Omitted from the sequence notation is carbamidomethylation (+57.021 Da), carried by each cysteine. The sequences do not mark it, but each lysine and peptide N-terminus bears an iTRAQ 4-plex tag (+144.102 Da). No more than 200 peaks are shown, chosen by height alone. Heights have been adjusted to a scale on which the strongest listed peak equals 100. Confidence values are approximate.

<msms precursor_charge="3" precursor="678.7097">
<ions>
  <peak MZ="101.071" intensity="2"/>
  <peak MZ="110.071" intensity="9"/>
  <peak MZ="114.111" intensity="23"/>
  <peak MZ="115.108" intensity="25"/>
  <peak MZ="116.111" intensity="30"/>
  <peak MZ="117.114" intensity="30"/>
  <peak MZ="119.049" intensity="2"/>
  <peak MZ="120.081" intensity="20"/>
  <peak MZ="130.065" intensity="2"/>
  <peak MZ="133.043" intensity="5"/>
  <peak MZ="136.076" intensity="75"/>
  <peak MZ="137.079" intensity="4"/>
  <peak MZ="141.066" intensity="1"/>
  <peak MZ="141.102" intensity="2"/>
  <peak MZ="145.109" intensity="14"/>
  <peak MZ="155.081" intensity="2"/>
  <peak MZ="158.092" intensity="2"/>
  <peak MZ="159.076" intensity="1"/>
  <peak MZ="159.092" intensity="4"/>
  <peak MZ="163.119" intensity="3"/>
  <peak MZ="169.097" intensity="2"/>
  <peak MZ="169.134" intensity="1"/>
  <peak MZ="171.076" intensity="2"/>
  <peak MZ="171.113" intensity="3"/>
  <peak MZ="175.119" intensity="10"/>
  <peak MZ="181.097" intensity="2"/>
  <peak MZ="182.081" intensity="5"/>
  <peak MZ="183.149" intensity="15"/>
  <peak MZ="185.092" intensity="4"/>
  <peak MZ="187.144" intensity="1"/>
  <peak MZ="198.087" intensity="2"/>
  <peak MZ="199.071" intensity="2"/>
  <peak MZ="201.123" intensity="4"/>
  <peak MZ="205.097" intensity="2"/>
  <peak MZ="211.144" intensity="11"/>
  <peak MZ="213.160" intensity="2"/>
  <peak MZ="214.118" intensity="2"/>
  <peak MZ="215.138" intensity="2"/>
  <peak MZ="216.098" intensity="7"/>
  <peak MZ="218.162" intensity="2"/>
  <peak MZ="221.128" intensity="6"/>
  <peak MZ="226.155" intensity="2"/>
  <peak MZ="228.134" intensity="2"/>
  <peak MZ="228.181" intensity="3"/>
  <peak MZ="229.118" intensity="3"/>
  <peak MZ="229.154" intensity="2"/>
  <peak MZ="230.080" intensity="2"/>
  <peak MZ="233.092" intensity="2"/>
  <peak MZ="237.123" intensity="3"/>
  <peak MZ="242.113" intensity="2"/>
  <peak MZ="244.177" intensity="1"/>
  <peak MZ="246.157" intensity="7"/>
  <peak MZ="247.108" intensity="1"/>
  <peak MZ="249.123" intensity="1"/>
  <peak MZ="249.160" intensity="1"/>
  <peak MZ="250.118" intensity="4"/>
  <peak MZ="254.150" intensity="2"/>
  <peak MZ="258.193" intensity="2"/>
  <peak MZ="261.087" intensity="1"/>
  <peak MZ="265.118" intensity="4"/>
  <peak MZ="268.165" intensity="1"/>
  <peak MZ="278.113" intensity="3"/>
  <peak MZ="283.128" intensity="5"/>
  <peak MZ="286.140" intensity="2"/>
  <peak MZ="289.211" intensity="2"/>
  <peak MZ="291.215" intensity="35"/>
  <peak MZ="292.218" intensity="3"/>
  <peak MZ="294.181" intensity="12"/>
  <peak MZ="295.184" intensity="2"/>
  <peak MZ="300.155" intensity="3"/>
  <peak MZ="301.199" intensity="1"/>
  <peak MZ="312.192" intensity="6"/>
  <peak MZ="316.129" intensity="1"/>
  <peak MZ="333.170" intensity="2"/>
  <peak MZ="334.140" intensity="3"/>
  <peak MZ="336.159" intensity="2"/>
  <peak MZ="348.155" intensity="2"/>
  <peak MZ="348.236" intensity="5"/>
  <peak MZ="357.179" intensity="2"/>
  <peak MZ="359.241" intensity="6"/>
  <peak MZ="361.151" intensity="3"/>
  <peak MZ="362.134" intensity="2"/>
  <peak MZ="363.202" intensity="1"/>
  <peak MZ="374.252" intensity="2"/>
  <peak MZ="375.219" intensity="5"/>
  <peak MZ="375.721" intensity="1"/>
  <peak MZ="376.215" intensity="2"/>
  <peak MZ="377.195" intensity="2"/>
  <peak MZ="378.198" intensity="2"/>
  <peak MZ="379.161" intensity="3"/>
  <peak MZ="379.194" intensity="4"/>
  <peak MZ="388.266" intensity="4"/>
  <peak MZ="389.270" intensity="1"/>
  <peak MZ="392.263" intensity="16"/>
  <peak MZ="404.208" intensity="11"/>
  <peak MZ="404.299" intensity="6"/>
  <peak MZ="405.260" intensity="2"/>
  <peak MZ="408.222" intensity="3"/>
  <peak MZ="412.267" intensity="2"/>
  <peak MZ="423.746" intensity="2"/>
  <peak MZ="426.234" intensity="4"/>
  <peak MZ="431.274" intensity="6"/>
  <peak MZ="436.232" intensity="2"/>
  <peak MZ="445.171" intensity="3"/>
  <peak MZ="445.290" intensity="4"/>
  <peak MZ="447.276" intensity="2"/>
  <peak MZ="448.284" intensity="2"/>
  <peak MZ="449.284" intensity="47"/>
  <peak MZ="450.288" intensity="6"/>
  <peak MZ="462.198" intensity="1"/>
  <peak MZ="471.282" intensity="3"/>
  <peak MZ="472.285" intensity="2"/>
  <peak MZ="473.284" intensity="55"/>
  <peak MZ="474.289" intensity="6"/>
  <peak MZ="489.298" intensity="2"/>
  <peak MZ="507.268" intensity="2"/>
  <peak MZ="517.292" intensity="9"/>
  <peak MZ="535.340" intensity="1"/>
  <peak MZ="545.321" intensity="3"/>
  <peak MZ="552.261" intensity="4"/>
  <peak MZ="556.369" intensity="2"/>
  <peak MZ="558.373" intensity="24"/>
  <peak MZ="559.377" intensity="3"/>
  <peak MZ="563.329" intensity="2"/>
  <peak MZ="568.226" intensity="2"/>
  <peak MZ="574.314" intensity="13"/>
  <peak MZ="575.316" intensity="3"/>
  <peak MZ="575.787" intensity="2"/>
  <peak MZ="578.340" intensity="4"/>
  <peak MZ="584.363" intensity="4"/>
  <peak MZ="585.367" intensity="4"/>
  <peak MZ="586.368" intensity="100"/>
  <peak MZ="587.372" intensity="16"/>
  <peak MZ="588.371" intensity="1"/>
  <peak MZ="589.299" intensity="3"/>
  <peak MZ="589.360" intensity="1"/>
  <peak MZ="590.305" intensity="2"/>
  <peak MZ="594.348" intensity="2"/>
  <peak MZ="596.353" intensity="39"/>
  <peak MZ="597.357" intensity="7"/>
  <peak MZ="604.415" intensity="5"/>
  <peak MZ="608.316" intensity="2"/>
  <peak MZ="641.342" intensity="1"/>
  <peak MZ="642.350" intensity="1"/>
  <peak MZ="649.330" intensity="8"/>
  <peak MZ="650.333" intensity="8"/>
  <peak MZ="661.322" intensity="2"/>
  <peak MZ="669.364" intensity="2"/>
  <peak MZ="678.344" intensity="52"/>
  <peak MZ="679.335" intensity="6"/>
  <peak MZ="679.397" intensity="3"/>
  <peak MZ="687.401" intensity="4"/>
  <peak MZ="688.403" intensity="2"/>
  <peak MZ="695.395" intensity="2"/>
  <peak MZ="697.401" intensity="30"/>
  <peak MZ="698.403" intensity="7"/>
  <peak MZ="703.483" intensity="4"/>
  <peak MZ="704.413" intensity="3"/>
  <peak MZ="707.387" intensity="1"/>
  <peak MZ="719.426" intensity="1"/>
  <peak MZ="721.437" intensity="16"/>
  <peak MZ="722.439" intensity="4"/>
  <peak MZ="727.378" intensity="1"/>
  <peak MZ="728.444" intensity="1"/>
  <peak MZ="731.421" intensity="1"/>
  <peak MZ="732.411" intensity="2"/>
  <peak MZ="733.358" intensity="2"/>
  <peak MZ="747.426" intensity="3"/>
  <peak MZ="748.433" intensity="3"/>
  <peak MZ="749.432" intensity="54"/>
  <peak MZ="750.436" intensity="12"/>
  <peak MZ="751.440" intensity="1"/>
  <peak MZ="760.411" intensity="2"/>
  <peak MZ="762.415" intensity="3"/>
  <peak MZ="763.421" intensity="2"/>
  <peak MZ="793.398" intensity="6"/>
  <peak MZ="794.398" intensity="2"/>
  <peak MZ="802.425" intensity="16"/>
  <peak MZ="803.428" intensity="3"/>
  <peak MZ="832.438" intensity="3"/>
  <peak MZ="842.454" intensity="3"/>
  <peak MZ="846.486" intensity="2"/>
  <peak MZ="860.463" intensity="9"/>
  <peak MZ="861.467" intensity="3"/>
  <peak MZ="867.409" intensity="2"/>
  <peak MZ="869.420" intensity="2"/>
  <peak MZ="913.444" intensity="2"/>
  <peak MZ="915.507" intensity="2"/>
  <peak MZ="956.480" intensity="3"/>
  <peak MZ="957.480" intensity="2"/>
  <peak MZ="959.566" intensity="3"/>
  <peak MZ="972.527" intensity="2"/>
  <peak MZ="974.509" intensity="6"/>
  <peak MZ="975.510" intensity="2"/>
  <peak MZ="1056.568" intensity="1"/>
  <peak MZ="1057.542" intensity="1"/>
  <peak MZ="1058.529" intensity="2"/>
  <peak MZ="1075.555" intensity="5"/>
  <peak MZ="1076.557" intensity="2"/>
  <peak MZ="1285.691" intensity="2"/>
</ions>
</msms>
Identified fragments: 114.11 [tag reporter]; 115.11 [tag reporter]; 116.11 [tag reporter]; 117.11 [tag reporter]; 120.08 [F immonium]; 136.08 [Y immonium]; 137.08 [Y immonium+i]; 141.07 [internal-GT-H2O]; 145.11 [whole tag]; 159.08 [internal-GT]; 183.15 [internal-PL-CO]; 187.14 [internal-LT-CO]; 198.09 [internal-TN-H2O]; 205.10 [internal-FG]; 211.14 [internal-PL]; 215.14 [internal-LT]; 216.10 [internal-TN]; 218.16 [a1]; 221.13 [internal-TF-CO]; 228.13 [internal-IN]; 237.12 [internal-YT-CO]; 246.16 [b1]; 247.11 [internal-YT-H2O]; 249.12 [internal-TF]; 250.12 [internal-NY-CO]; 265.12 [internal-YT]; 278.11 [internal-NY]; 291.22 [y1]; 292.22 [y1+i]; 294.18 [internal-PLT-H2O]; 295.18 [internal-PLT-H2O+i]; 312.19 [internal-PLT]; 359.24 [b2]; 361.15 [internal-TNY-H2O]; 374.25 [y2-H2O]; 379.16 [internal-TNY]; 392.26 [y2]; 426.23 [internal-PLTN]; 431.27 [y3-H2O]; 445.29 [a3]; 449.28 [y3]; 450.29 [y3+i]; 473.28 [b3]; 474.29 [b3+i]; 558.37 [a4]; 559.38 [a4+i]; 578.34 [y4-H2O]; 586.37 [b4]; 587.37 [b4+i]; 588.37 [b4+2i]; 589.30 [internal-PLTNY]; 590.31 [internal-PLTNY+i]; 596.35 [y4]; 597.36 [y4+i]; 697.40 [y5]; 698.40 [y5+i]; 721.44 [a5]; 722.44 [a5+i]; 731.42 [b5-H2O]; 732.41 [b5-NH3]; 749.43 [b5]; 750.44 [b5+i]; 751.44 [b5+2i]; 842.45 [y6-H2O]; 846.49 [b6]; 860.46 [y6]; 861.47 [y6+i]; 959.57 [b7]; 974.51 [y7]; 975.51 [y7+i]; 1057.54 [y8-H2O]; 1058.53 [y8-NH3]; 1075.56 [y8]; 1076.56 [y8+i]; 1285.69 [y10]
Leading candidate: TINLYPLTNYTFGTK
Probability correct: 99%
PTMs: only the fixed ones
Intensity explained: 68%
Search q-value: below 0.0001
Protein: Cleavage and polyadenylation specificity factor subunit 5 (Nudt21, Q9CQF3)
Taxon: Mus musculus
Residues the ladder does not order: none

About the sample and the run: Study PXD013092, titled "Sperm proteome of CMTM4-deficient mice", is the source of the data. The sample derives from Mus musculus. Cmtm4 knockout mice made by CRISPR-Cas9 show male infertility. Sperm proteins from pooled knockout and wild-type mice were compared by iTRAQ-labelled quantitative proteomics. Sample conditions: material: sperm; itraq mix: Cmtm4 knockout and wild type. The peptides come from proteins digested with trypsin. Instrument of acquisition: Q Exactive.